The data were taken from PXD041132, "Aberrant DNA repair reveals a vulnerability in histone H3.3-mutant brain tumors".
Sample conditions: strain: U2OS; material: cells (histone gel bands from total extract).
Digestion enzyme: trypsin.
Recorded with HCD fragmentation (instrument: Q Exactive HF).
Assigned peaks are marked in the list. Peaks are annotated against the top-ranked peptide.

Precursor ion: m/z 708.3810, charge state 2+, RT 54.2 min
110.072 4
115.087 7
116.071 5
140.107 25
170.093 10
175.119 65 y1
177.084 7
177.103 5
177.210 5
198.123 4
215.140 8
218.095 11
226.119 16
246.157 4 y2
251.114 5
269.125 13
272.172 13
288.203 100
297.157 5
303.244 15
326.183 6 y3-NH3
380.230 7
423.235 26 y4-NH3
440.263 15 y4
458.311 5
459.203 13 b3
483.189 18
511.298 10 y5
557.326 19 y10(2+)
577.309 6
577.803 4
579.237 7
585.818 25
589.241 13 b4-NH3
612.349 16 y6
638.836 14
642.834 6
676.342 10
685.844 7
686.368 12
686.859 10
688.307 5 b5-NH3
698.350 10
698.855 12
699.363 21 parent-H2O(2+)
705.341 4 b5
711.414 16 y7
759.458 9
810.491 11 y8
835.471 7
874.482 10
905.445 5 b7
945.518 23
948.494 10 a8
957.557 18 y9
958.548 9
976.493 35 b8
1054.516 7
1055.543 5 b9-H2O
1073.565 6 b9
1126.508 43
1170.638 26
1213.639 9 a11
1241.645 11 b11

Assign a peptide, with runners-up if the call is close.
[+42.0106]-MERFVVTAPPAR
Certainty: probable, 90%
Looks chimeric with: NMPQADAMVLVAR/2 at m/z 708.36, with 458.311 [y4] | 759.458 [y7] | 874.482 [y8] | 945.518 [y9] | 1170.638 [y11]